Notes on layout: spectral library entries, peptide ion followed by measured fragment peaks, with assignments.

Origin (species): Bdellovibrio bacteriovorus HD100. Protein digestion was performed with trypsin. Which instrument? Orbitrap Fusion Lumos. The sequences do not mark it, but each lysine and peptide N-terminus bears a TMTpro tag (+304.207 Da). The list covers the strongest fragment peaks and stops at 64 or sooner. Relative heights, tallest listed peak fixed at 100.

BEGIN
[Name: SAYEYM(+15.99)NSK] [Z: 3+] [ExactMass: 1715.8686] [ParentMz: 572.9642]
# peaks
> 755.388;100 [b4]
> 136.075;70 [immonium Y]
> 626.346;49 [b3]
> 463.283;47 [b2]
> 451.319;44 [y1]
> 226.825;43
> 652.393;34 [y3]
> 538.351;29 [y2]
> 918.448;16 [b5]
> 392.246;14 [b1]
> 781.461;14
> 305.214;13 [cleaved tag]
> 598.351;13 [a3]
> 727.394;13 [a4]
> 635.367;12 [y3-17]
> 230.081;10
> 520.339;9 [y2-18]
> 990.550;9
> 388.287;9
> 990.681;8
> 230.170;7
> 262.085;7 [M(+15.99)N internal]
> 735.435;6 [y4-64]
> 232.177;6
> 1155.893;5
> 1398.764;5
> 890.458;5 [a5]
> 546.289;5
> 1406.794;5
> 900.438;5 [b5-18]
> 435.289;5 [a2]
> 519.806;5
> 778.958;5
> 745.313;5
> 718.401;5
> 445.272;4 [b2-18]
> 757.383;4
> 634.385;4 [y3-18]
> 359.707;4
> 985.512;4
> 247.108;4
> 401.704;3
> 441.237;3
> 450.318;3
> 1408.800;3
> 480.314;3
> 218.122;3
> 613.725;3
> 293.113;3 [YE internal]
> 202.993;3
END
How sure: 0.99

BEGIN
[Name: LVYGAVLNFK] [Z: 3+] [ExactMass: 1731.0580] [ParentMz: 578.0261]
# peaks
> 226.822;100
> 808.490;98 [b5]
> 737.452;64 [b4]
> 451.321;54 [y1]
> 356.071;39
> 907.559;31 [b6]
> 712.434;27 [y3]
> 355.070;25
> 598.389;25 [y2]
> 517.368;23 [b2]
> 418.299;19 [b1]
> 369.230;18
> 695.407;16 [y3-17]
> 482.377;15
> 780.496;14 [a5]
> 680.432;13 [b3]
> 285.010;11
> 228.135;10 [LN internal]
> 120.081;10 [immonium F]
> 239.095;10
> 404.748;9 [y4-17^2]
> 305.214;9 [cleaved tag]
> 825.513;9 [y4]
> 300.064;8
> 390.304;7 [a1]
> 418.995;7
> 340.720;7
> 299.063;7
> 563.305;6
> 388.289;6
> 416.039;6
> 711.425;5
> 548.288;5
> 479.264;5
> 323.223;4
> 879.567;4 [a6]
END
How sure: 0.99